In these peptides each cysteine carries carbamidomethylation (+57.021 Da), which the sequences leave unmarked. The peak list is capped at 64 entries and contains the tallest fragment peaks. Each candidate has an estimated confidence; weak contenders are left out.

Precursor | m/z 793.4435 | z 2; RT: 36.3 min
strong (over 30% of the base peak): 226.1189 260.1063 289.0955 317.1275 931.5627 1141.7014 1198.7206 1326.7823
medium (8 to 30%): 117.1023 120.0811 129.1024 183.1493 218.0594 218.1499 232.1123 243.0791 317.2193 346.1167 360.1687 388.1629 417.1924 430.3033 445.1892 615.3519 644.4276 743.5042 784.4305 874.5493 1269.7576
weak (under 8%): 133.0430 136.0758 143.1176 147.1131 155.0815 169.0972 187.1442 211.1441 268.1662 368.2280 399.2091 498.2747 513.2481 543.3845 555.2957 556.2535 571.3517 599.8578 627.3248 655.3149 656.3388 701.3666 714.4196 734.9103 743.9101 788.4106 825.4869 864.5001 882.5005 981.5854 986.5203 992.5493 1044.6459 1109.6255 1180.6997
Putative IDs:
1. VCGAGPIGMVTLLVAK, 0.99
PTMs: only the fixed ones
Elemental formula: C70H124N18O19S2
Theoretical neutral mass: 1584.8732 Da
Error: -0.4 ppm
Cleavages seen: 15 of 15
Source protein: Sorbitol dehydrogenase (SORD, Q00796)
Residues: 178-193
Protein's organism: Homo sapiens
Neutral mass: 1584.872 Da
Residues whose order the peaks leave open: none
Identified fragments:
129.10,y1-H2O
133.04,imm. C(cam)
147.11,y1
155.08,internal GP
183.15,internal PI-CO
211.14,internal PI
218.06,internal CG
218.15,y2
226.12,internal AGP
232.11,a2
260.11,b2
268.17,internal GPI
289.10,internal CGA
317.13,b3
317.22,y3
346.12,internal CGAG
360.17,a4
388.16,b4
399.21,internal PIGM
417.19,a5
430.30,y4
445.19,b5
498.27,internal PIGMV
543.38,y5
571.35,y11++
599.86,y12++
627.32,a7
644.43,y6
655.31,b7
734.91,y15-H2O++
743.50,y7
743.91,y15++
784.43,prec-H2O++
874.55,y8
931.56,y9
1044.65,y10
1141.70,y11
1180.70,y12-H2O
1198.72,y12
1269.76,y13
1326.78,y14

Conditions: The sample derives from Homo sapiens. Experimental condition: run type: fraction series; strain: Hep3B; material: cells; health: hepatocellular carcinoma; method: Q Exactive, data-dependent LC-MS/MS; fraction: fraction 21. Frag. method: HCD.